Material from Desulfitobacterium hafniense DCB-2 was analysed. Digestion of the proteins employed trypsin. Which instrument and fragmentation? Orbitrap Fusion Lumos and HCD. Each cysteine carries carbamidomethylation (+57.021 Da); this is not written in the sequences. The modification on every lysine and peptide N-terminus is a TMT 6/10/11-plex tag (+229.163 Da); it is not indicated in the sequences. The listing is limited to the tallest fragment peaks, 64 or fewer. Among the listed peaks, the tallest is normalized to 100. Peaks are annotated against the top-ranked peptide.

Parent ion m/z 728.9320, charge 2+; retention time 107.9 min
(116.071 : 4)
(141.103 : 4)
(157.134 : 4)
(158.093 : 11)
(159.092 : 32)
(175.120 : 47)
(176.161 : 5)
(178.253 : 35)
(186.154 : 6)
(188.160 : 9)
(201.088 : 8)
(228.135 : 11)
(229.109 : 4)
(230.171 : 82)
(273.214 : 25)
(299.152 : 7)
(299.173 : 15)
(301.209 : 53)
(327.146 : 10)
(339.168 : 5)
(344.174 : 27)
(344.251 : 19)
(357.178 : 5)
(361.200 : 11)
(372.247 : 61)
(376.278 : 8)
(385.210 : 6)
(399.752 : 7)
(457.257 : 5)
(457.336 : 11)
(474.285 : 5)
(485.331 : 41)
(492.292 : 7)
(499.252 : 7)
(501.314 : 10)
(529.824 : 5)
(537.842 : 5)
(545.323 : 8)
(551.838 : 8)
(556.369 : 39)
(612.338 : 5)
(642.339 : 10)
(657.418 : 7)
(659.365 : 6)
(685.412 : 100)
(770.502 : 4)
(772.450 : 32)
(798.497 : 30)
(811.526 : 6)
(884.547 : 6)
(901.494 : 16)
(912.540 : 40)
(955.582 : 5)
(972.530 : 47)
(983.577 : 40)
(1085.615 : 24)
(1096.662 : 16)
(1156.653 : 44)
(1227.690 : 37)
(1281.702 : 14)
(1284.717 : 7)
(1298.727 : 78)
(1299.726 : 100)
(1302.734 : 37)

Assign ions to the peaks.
{"175.120": "y1 +R", "361.200": "y2 +W", "474.285": "y3 +L", "545.323": "y4 +A", "659.365": "y5 +N", "772.450": "y6 +I", "901.494": "y7 +E", "972.530": "y8 +A", "1085.615": "y9 +I", "1156.653": "y10 +A", "301.209": "b1 +A", "372.247": "b2 +A", "485.331": "b3 +I", "556.369": "b4 +A", "685.412": "b5 +E", "798.497": "b6 +I", "912.540": "b7 +N", "983.577": "b8 +A", "1096.662": "b9 +L", "158.093": "y1-NH3", "344.174": "y2-NH3", "457.257": "y3-NH3", "642.339": "y5-NH3", "273.214": "a1", "344.251": "a2", "457.336": "a3", "657.418": "a5", "770.502": "a6", "884.547": "a7", "955.582": "a8", "201.088": "int AE", "228.135": "int IN", "299.173": "int INA", "339.168": "int EIN-H2O", "357.178": "int EIN", "385.210": "int AIAE", "159.092": "imm W", "230.171": "tag ion"}

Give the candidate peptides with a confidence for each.
AAIAEINALWR (very high)